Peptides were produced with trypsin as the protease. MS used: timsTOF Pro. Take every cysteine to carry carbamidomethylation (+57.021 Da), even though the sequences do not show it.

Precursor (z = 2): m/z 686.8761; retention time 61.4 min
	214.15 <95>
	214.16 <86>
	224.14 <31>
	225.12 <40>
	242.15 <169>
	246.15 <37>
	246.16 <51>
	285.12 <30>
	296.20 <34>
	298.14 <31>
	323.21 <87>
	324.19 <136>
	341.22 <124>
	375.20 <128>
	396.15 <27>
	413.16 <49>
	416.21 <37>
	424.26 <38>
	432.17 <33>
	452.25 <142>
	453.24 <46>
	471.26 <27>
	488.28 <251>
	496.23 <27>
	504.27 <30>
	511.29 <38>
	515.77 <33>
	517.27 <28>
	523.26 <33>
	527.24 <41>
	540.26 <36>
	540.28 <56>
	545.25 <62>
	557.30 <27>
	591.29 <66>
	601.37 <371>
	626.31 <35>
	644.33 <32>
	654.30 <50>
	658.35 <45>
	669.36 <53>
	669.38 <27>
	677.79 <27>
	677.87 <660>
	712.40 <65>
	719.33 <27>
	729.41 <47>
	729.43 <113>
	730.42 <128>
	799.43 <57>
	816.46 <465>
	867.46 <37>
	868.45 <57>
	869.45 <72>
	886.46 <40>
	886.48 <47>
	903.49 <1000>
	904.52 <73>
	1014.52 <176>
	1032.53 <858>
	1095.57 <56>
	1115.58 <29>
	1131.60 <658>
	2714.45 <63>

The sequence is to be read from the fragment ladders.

Precursor m/z 686.8761, charge 2+, neutral mass 1371.738 Da.

y series, read from the C-terminus, beginning at water plus a proton (19.018):
y2 246.16: +227.14 = maybe A + R, or L/I + N, or Q + V; order not shown
y3 375.20: +129.04 = E
y4 488.28: +113.08 = L/I
y5 601.37: +113.09 = L/I
y6 729.43: +128.06 = Q
y7 816.46: +87.03 = S
y8 903.49: +87.03 = S
y9 1032.53: +129.04 = E
y10 1131.60: +99.07 = V
Going from the last y ion to the whole peptide (MH+): 241.14 = maybe L/I + Q; order not shown

b series, N-terminal end first, starting from the mass of a proton (1.007):
b2 242.15: +241.14 = maybe L/I + Q; order not shown
b3 341.22: +99.07 = V
b 644.33: +303.11 = a gap that this step does not resolve

From these steps alone: {241.14}VESSQLLE{227.14}. Each L may be isoleucine.

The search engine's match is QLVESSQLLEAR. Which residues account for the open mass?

Gap 241.14 -> QL (241.143)
Gap 227.14 -> AR (227.138)
The whole peptide comes to 1371.736 Da, against 1371.738 measured.

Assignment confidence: 99%
Peaks accounted for: 214.15: a_2; 224.14: b_2-H2O; 225.12: b_2-NH3; 242.15: b_2; 246.16: y_2; 323.21: b_3-H2O; 324.19: b_3-NH3; 341.22: b_3; 375.20: y_3; 416.21: SSQL internal; 432.17: ESSQ internal; 452.25: y_8^2; 453.24: b_4-NH3; 471.26: y_4-NH3; 488.28: y_4; 540.26: b_5-NH3; 601.37: y_5; 626.31: b_6-H2O; 644.33: b_6; 677.87: prec-H2O^2; 712.40: y_6-NH3; 729.43: y_6; 799.43: y_7-NH3; 816.46: y_7; 867.46: b_8-H2O; 868.45: b_8-NH3; 886.46: y_8-NH3; 903.49: y_8; 1014.52: y_9-H2O; 1032.53: y_9; 1131.60: y_10